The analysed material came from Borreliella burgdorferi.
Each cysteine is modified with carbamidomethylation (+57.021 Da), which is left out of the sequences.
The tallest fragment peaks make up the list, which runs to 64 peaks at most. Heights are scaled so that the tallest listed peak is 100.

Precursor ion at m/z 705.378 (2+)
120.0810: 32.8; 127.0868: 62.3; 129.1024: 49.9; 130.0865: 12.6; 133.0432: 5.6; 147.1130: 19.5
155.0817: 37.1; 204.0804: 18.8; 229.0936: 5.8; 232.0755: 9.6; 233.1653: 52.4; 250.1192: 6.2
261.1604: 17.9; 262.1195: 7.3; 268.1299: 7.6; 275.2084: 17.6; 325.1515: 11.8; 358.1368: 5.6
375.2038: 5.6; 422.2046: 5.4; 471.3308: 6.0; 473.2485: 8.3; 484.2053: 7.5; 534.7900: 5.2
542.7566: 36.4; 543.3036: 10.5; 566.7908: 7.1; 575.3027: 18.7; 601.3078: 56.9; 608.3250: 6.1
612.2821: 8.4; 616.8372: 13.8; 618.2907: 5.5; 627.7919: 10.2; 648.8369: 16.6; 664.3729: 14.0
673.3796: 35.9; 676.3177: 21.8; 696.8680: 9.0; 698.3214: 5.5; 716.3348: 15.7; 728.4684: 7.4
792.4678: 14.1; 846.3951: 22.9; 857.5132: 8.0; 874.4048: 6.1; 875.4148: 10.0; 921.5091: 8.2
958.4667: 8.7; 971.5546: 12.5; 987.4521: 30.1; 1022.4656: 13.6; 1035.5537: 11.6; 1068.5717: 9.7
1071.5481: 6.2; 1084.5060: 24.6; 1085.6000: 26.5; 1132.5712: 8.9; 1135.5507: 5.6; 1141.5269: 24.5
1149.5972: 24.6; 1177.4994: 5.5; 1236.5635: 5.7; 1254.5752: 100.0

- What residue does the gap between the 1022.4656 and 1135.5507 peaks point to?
  The distance between the peaks is 113.0851, which fits the residue mass of leucine or isoleucine (L/I), 113.0841.

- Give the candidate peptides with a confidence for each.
  LFNNEKEM[Oxidation]IKK
P(correct): 0.99
Could also be: none

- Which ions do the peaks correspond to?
  immonium F 120.08
y1-H2O 129.10
y1-NH3 130.09
y1 147.11
a2 233.17
b2 261.16
y2 275.21
internal-NNE 358.14
b3 375.20
y4-CH4SO 471.33
y9-CH4SO++ 543.30
y9-NH3++ 566.79
y9++ 575.30
y10-CH4SO++ 616.84
b5 618.29
y10++ 648.84
y5 664.37
precursor-CH4SO++ 673.38
precursor-NH3++ 696.87
y6-CH4SO 728.47
y6 792.47
y7-CH4SO 857.51
y7 921.51
b8-CH4SO 958.47
y8-CH4SO 971.55
b8 1022.47
y8 1035.55
b9-CH4SO 1071.55
y9-CH4SO 1085.60
y9-NH3 1132.57
b9 1135.55
y9 1149.60